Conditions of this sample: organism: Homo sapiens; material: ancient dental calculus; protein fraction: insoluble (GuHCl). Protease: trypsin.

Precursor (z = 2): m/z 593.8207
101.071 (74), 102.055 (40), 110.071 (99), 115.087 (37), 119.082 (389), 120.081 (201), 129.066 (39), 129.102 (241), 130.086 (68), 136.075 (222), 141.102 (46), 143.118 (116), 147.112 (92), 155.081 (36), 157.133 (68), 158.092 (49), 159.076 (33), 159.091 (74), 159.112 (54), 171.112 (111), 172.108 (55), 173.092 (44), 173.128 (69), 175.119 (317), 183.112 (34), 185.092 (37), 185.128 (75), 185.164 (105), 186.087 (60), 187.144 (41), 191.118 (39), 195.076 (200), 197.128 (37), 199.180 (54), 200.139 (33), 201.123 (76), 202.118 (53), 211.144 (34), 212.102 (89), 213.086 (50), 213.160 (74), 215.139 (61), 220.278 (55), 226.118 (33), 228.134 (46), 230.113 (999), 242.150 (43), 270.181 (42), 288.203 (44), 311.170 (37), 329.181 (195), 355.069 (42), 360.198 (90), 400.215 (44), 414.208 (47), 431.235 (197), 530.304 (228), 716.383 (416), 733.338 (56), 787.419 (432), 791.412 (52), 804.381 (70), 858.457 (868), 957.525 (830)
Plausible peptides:
* TQVAAWVAGQR (0.99)
Bond coverage: 8 of 10
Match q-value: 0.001
Neutral mass: 1185.627 Da
Fragment annotation:
m/z 101.071: imm(Q)
m/z 129.066: AG internal
m/z 143.118: VA-CO internal
m/z 158.092: y1-NH3+
m/z 159.091: imm(W)
m/z 171.112: VA internal
m/z 175.119: y1+
m/z 186.087: GQ internal
m/z 200.139: QV-CO internal
m/z 202.118: a2+
m/z 212.102: b2-H2O+
m/z 213.086: b2-NH3+
m/z 228.134: QV internal
m/z 230.113: b2+
m/z 242.150: VAA internal
m/z 311.170: b3-H2O+
m/z 329.181: b3+
m/z 360.198: y3+
m/z 400.215: b4+
m/z 414.208: y4-NH3+
m/z 431.235: y4+
m/z 530.304: y5+
m/z 716.383: y6+
m/z 787.419: y7+
m/z 858.457: y8+
m/z 957.525: y9+